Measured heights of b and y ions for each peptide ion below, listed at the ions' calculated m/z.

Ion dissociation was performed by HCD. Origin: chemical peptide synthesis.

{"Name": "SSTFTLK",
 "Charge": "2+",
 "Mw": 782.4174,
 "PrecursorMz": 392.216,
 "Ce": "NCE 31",
 "mass": [147.113,175.071,260.197,305.184,361.245,508.313,609.361,696.393],
 "intensity": [525,443,483,33,540,589,999,377],
 "annotation": ["y1","b2","y2","y5++","y3","y4","y5","y6"]}

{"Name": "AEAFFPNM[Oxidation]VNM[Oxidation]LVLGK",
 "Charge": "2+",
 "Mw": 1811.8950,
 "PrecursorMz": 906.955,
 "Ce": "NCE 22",
 "mass": [147.113,201.087,204.134,272.124,317.218,416.287,419.193,529.371,566.261,575.802,624.328,663.314,676.406,697.862,771.396,777.357,790.449,806.915,871.436,889.518,924.392,1023.460,1036.553,1137.503,1150.596,1247.649,1284.539,1394.717,1397.623,1496.691,1541.786,1609.775,1612.823,1666.797],
 "intensity": [25,52,216,231,342,72,372,27,536,7,729,23,21,698,196,8,74,156,7,42,20,30,22,6,34,999,11,167,25,89,10,59,5,8],
 "annotation": ["y1","b2","y2","b3","y3","y4","b4","y5","b5","y10++","y11++","b6","y6","y12++","y13++","b7","y7","y14++","y15++","y8","b8","b9","y9","b10","y10","y11","b11","y12","b12","b13","y13","b14","y14","b15"]}

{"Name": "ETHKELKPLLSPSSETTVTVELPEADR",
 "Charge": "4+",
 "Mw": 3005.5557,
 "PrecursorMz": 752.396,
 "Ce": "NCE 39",
 "mass": [175.119,181.095,290.146,294.143,313.151,361.183,368.156,433.740,490.226,496.251,587.278,625.294,700.362,730.909,738.378,774.425,829.405,838.946,866.473,880.476,889.470,928.473,1029.521,1076.610,1189.694,1276.726],
 "intensity": [752,49,46,195,31,253,64,34,102,88,999,106,373,32,123,61,413,59,91,78,33,173,240,33,60,52],
 "annotation": ["y1","y3++","y2","y5++","b5++","y3","b3","b7++","y4","b4","y5","b5","y6","b13++","b6","b14++","y7","b15++","b7","y24+++","b16++","y8","y9","b9","b10","b11"]}

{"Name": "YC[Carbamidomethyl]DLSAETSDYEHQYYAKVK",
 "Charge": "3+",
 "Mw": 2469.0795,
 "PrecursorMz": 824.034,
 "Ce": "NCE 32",
 "mass": [147.113,246.181,324.101,374.276,439.128,445.313,765.865,771.440,816.389,880.910,916.429,959.945,1016.487,1036.557,1074.000,1328.663],
 "intensity": [224,269,440,134,999,175,203,132,412,188,370,554,168,257,473,164],
 "annotation": ["y1","y2","b2","y3","b3","y4","y12++","y6","y13++","y14++","y15++","y16++","y17++","y8","y18++","y10"]}

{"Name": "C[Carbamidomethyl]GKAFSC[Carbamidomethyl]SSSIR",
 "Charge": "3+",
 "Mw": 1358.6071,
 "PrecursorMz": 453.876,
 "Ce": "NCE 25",
 "mass": [175.119,209.099,218.059,231.637,275.153,282.634,288.203,326.150,346.154,355.169,375.235,398.685,406.165,417.191,449.681,462.267,472.219,549.299,564.260,571.785,600.296,651.292,709.330,796.362,811.323,1014.467],
 "intensity": [65,25,17,38,39,29,91,218,23,143,278,34,76,49,25,611,10,999,133,25,125,199,230,64,37,22],
 "annotation": ["y1","b4++","b2","y4++","y5++","b5++","y2","b6++","b3","y6++","y3","y7++","b7++","b4","b8++","y4","y8++","y5","b5","y10++","y11++","b6","y6","y7","b7","y9"]}

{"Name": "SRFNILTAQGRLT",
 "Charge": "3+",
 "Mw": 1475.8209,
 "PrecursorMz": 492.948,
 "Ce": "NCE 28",
 "mass": [120.066,233.150,244.140,253.130,287.669,309.672,323.188,366.214,373.711,389.251,416.737,446.272,452.256,505.252,574.331,618.336,622.847,645.368,679.389,731.420,746.416,832.468,859.500,903.505],
 "intensity": [134,22,14,16,68,62,64,47,51,17,163,491,29,345,528,999,54,473,32,302,871,91,39,41],
 "annotation": ["y1","y2","b2","b4++","y5++","b5++","y6++","b6++","y7++","y3","b7++","y4","b8++","b4","y5","b5","b11++","y6","b12++","b6","y7","b7","y8","b8"]}

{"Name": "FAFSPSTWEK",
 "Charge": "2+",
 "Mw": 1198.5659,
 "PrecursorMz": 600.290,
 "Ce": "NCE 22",
 "mass": [147.113,219.113,276.155,366.181,374.187,417.703,453.213,462.235,491.237,526.756,550.266,563.282,637.298,650.314,738.346,747.367,834.399,924.425,981.468,1052.505],
 "intensity": [39,999,23,263,218,23,228,25,298,19,8,16,4,29,3,721,515,5,791,107],
 "annotation": ["y1","b2","y2","b3","y6++","y7++","b4","y3","y8++","y9++","b5","y4","b6","y5","b7","y6","y7","b8","y8","y9"]}

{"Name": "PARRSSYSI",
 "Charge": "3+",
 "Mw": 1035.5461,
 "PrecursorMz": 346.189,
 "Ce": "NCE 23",
 "mass": [132.102,219.134,241.153,284.669,328.185,409.717,453.233,470.254,655.363],
 "intensity": [112,31,2,4,36,276,999,6,2],
 "annotation": ["y1","y2","b4++","b5++","b6++","b7++","b8++","y8++","b6"]}

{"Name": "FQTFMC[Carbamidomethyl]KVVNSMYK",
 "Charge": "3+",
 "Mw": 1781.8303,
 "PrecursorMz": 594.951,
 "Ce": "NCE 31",
 "mass": [147.113,276.134,310.176,377.182,441.217,484.765,524.250,528.249,564.781,630.301,642.292,703.835,741.360,754.359,818.388,840.428,968.523,1128.554,1259.594],
 "intensity": [330,500,350,100,59,61,28,130,255,310,318,260,473,999,146,357,165,164,107],
 "annotation": ["y1","b2","y2","b3","y3","y8++","b4","y4","y9++","y10++","y5","y11++","y6","y12++","y13++","y7","y8","y9","y10"]}

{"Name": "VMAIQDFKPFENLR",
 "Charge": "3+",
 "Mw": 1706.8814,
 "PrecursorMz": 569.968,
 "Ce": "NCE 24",
 "mass": [175.119,231.116,288.203,302.153,388.208,402.246,415.237,452.256,525.790,531.289,543.296,583.304,647.333,658.323,678.357,703.875,739.394,775.410,804.914,903.505,1050.573,1165.600,1293.659],
 "intensity": [6,137,3,73,24,6,13,7,30,5,4,43,154,7,4,166,999,108,257,18,15,9,2],
 "annotation": ["y1","b2","y2","b3","y6++","y3","b4","y7++","y8++","y4","b5","y9++","y10++","b6","y5","y11++","y12++","y6","y13++","y7","y8","y9","y10"]}

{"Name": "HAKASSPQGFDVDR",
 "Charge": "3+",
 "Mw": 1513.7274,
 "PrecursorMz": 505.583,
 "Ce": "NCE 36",
 "mass": [175.119,204.621,209.103,248.137,290.146,291.653,337.198,340.180,389.214,404.209,408.235,432.720,467.225,495.267,504.241,506.254,582.299,651.310,708.331,836.390,864.432,933.442,1020.474,1107.506,1178.544],
 "intensity": [382,5,291,20,67,19,45,78,398,37,62,7,112,43,318,29,157,184,999,186,10,101,9,8,7],
 "annotation": ["y1","b4++","b2","b5++","y2","b6++","b3","b7++","y3","b8++","b4","b9++","y8++","b5","y4","b10++","b6","y5","y6","y7","b9","y8","y9","y10","y11"]}

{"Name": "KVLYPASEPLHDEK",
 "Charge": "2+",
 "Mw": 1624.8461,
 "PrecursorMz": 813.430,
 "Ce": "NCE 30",
 "mass": [147.113,228.171,276.155,341.255,391.182,504.318,528.241,561.775,643.307,675.856,699.849,738.378,740.378,749.383,867.421,888.483,954.453,1025.490,1098.619,1122.543,1235.678,1285.606,1350.705,1398.690,1497.758],
 "intensity": [11,36,51,120,63,286,88,184,63,34,20,239,64,22,14,46,62,58,37,999,43,195,47,139,24],
 "annotation": ["y1","b2","y2","b3","y3","b4","y4","y10++","y11++","b12++","y12++","y6","b13++","y13++","y7","b8","y8","y9","b10","y10","b11","y11","b12","y12","y13"]}

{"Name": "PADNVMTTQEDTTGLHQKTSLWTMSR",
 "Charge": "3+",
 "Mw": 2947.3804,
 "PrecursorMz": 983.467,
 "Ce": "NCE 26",
 "mass": [169.097,175.119,284.124,497.235,628.276,873.951,1060.016,1110.539,1161.063,1226.583,1333.139,1426.171],
 "intensity": [78,87,76,138,65,91,55,150,999,414,60,54],
 "annotation": ["b2","y1","b3","b5","b6","y15++","y18++","y19++","y20++","y21++","y23++","y25++"]}

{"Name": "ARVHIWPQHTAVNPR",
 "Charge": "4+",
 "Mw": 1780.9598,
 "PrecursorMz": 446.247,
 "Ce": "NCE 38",
 "mass": [175.119,228.146,232.640,272.172,289.182,327.214,330.187,382.222,386.215,397.717,430.748,464.273,485.283,494.777,510.273,556.320,563.307,577.357,603.312,657.368,763.436,794.427,922.485,988.548,1019.538],
 "intensity": [228,123,139,236,20,45,14,146,147,92,138,999,271,55,63,452,21,341,28,389,200,234,41,36,24],
 "annotation": ["y1","b2","b4++","y2","b5++","b3","b8+++","b6++","y3","y7++","b7++","b4","y4","b8++","y9++","y5","b9++","b5","y10++","y6","b6","y7","y8","b8","y9"]}